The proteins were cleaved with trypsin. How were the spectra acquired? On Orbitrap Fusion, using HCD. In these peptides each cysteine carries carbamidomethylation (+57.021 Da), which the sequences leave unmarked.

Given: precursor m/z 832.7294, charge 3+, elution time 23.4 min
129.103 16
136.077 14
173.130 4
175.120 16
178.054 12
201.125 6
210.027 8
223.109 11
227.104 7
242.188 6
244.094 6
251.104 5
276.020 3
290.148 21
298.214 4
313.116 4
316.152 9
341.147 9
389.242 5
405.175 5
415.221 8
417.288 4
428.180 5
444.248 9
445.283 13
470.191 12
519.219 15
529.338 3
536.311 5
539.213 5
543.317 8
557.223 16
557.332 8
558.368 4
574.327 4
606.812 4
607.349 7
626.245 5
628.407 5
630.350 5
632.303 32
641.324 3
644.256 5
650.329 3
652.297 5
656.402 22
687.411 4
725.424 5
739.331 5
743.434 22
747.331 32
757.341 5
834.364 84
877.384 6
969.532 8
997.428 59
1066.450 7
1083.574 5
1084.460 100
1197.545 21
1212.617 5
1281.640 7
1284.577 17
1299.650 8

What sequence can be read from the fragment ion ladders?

Precursor m/z 832.7294 at 3+ works out to 2495.166 Da neutral mass.

The y ladder begins at 19.018 (water plus a proton) and is read from the C-terminus:
y1 175.120: +156.102 = R
y2 290.148: +115.028 = D
y3 405.175: +115.027 = D
y4 519.219: +114.044 = N
y5 632.303: +113.084 = L/I
y6 747.331: +115.028 = D
y7 834.364: +87.033 = S
y8 997.428: +163.064 = Y
y9 1084.460: +87.032 = S
y10 1197.545: +113.085 = L/I
y11 1284.577: +87.032 = S
Taking the last y ion from MH+ leaves 1211.60 = an unresolved gap

b ions, from the N-terminus, starting at a proton (1.007):
b2 242.188: +241.181 = a gap (could be K + L/I, in either order)
b4 444.248: +202.060 = a gap (could be A + M, or D + S, in either order)
b5 557.332: +113.084 = L/I
b6 656.402: +99.070 = V
b7 743.434: +87.032 = S
b9 969.532: +226.098 = a gap (could be E + P, in either order)
b10 1083.574: +114.042 = N
b11 1212.617: +129.043 = E
b12 1299.650: +87.033 = S

Putting the steps together: <gap 241.181><gap 202.060>LVS<gap 226.098>NESLSYSDLNDDR. This is not a full sequence. L = Leu or Ile.

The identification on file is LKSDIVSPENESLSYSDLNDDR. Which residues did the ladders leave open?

241.181 = LK (calculated 241.179)
202.060 = SD (calculated 202.059)
226.098 = PE (calculated 226.095)
Whole peptide: calculated 2495.166 Da, measured 2495.166.

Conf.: 0.99
Fragment ions: imm(Y) 136.08 | internal-SL-CO 173.13 | y1+ 175.12 | internal-SL 201.13 | internal-SY-CO 223.11 | internal-PE 227.10 | b2+ 242.19 | internal-EN 244.09 | internal-SY 251.10 | y2+ 290.15 | internal-SDI 316.15 | internal-PEN 341.15 | y3+ 405.18 | internal-SDIV 415.22 | internal-SPEN 428.18 | b4+ 444.25 | internal-PENE 470.19 | y4+ 519.22 | a5+ 529.34 | internal-PENES 557.22 | b5+ 557.33 | b11++ 606.81 | a6+ 628.41 | y5+ 632.30 | b12-H2O++ 641.32 | b12++ 650.33 | b6+ 656.40 | b7-H2O+ 725.42 | b7+ 743.43 | y6+ 747.33 | y7+ 834.36 | y15++ 877.38 | b9+ 969.53 | y8+ 997.43 | y9-H2O+ 1066.45 | b10+ 1083.57 | y9+ 1084.46 | y10+ 1197.55 | b11+ 1212.62 | b12-H2O+ 1281.64 | y11+ 1284.58 | b12+ 1299.65